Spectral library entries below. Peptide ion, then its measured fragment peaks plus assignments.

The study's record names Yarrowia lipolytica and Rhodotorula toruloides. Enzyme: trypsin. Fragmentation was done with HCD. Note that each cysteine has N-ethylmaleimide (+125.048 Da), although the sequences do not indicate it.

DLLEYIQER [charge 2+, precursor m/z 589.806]
110.071	4	?
120.080	5	?
136.075	10	Y immonium
136.723	2	?
143.117	3	?
144.169	2	?
157.133	10	?
158.624	2	?
165.656	2	?
169.134	3	?
175.118	7	y1
178.308	5	?
178.328	8	?
183.114	5	?
185.126	2	?
187.072	3	?
197.128	3	?
201.104	4	?
201.123	69	a2
201.145	3	?
204.138	5	?
211.495	3	?
215.139	10	internal LE-CO
221.855	3	?
229.094	4	?
229.118	47	b2
236.969	3	?
239.175	3	?
243.134	18	internal LE
249.159	12	internal YI-CO
264.078	3	?
277.154	7	internal YI
296.196	35	?
304.162	8	y2
313.224	7	?
317.222	19	?
341.220	6	?
342.202	18	b3
345.217	18	?
381.286	10	?
384.132	3	?
388.183	3	?
394.151	4	?
402.050	3	?
405.213	9	internal YIQ
406.198	4	internal LEY
409.280	29	?
415.194	3	y3-NH3
431.265	8	?
432.220	20	y3
443.255	3	?
444.286	15	?
459.260	30	?
471.245	8	b4
475.752	7	y7++
504.281	6	?
515.319	8	?
544.349	4	?
545.304	27	y4
572.344	14	?
573.308	3	?
621.372	7	?
634.306	3	b5
642.364	4	?
708.367	83	y5
724.040	6	?
738.338	5	?
797.491	16	?
819.409	7	?
837.230	3	?
837.409	100	y6
878.422	4	?
893.990	4	?
950.494	58	y7
981.560	4	?
Confidence: very strong, 99%